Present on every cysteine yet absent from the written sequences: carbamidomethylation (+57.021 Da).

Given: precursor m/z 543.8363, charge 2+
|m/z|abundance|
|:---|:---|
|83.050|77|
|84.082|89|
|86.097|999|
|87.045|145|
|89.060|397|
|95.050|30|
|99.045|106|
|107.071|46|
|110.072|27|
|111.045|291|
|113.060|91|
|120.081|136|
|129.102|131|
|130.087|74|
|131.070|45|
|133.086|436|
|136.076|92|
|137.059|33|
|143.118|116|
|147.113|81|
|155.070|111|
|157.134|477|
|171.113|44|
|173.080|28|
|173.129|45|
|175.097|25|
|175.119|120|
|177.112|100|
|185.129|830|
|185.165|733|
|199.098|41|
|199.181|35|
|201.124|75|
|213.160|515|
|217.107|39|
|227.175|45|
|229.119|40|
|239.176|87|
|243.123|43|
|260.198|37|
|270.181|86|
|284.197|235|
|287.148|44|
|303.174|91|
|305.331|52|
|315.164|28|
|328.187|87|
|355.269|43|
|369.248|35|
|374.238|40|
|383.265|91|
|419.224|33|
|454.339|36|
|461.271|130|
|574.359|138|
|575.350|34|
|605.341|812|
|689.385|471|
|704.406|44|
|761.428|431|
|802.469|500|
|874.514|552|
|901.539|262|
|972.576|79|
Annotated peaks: imm(K-NH3) = 84.082, imm(L/I) = 86.097, y_1-H2O = 129.102, y_1-NH3 = 130.087, y_1 = 147.113, a_2 = 157.134, b_2 = 185.129, y_2 = 260.198, b_3 = 284.197, VLD internal = 328.187, y_3 = 374.238, y_4 = 461.271, y_5 = 574.359, y_6 = 689.385, y_7 = 802.469, y_8 = 901.539, y_9 = 972.576
Rank 1: LAVLDLSNIK as its M+1 isotope (90%)
PTMs: none | Elemental formula: C49H88N12O15 | Calculated monoisotopic mass: 1084.6492 Da | Explained intensity: 41% | Bond coverage: 9 of 9 | Observed mass: 1085.658 Da (M+1 peak) | Order not fixed by the main ion series: none
Probable second peptide in the scan: VLLGVPLYGR/2 at m/z 543.84, with y_1 = 175.119, b_2 = 213.160, b_4 = 383.265, y_5 = 605.341, y_6 = 704.406, y_7 = 761.428, y_8 = 874.514

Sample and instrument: Biological source: Verticillium dahliae JR2. Enzyme: trypsin. Acquired on Q Exactive HF. Note that fragments of known charge are reported as if singly charged.